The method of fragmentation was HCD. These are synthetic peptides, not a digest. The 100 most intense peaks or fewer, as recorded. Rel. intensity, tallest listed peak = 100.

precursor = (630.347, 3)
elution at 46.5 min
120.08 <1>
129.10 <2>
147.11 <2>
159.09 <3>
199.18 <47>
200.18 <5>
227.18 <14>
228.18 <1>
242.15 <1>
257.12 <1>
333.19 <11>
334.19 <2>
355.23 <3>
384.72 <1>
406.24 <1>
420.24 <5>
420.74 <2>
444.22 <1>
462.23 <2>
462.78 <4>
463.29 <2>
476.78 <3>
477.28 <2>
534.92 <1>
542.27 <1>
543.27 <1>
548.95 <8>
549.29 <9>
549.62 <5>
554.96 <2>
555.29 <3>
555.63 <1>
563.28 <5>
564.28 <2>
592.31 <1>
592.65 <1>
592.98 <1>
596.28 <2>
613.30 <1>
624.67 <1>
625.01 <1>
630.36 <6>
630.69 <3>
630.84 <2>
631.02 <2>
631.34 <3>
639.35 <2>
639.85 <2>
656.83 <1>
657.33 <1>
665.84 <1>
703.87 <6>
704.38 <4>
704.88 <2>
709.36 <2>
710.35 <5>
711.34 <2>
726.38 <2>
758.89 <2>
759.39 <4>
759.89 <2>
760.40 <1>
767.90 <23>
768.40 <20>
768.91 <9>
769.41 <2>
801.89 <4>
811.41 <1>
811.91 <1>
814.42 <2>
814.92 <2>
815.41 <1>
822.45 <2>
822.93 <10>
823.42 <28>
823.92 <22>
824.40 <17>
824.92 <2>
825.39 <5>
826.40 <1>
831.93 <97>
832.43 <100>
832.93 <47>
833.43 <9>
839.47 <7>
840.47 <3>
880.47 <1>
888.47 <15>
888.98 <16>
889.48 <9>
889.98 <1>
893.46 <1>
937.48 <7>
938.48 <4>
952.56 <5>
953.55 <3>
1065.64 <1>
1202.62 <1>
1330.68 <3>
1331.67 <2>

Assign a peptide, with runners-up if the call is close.
- LIQQERALLNFTEWK	0.99

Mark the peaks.
immonium F 120.08, y1-H2O 129.10, y1 147.11, immonium W 159.09, a2 199.18, a2 isotope 200.18, b2 227.18, b2 isotope 228.18, int. IQ 242.15, int. QQ 257.12, y2 333.19, y2 isotope 334.19, b3 355.23, b6 2+ 384.72, b7 2+ 420.24, b7 2+ isotope 420.74, y3-H2O 444.22, y3 462.23, b8 2+ 476.78, int. QQER 542.27, y13 3+ 554.96, y13 3+ isotope 555.29, y13 3+ 2nd isotope 555.63, y4 563.28, y4 isotope 564.28, y14 3+ 592.65, y14 3+ isotope 592.98, p-NH3 3+ 624.67, p-NH3 3+ isotope 625.01, y10 2+ 639.35, y10 2+ isotope 639.85, y11 2+ 703.87, y11 2+ isotope 704.38, y11 2+ 2nd isotope 704.88, y5 710.35, y12-H2O 2+ 758.89, y12-NH3 2+ 759.39, y12-NH3 2+ isotope 759.89, y12-NH3 2+ 2nd isotope 760.40, y12 2+ 767.90, y12 2+ isotope 768.40, y12 2+ 2nd isotope 768.91, y12 2+ 3rd isotope 769.41, b7-NH3 822.45, y13-H2O 2+ 822.93, y13-NH3 2+ 823.42, y13-NH3 2+ isotope 823.92, y13 2+ 831.93, y13 2+ isotope 832.43, y13 2+ 2nd isotope 832.93, y13 2+ 3rd isotope 833.43, b7 839.47, b7 isotope 840.47, y14 2+ 888.47, y14 2+ isotope 888.98, y14 2+ 2nd isotope 889.48, y14 2+ 3rd isotope 889.98, y7 937.48, y7 isotope 938.48, b8 952.56, b8 isotope 953.55, b9 1065.64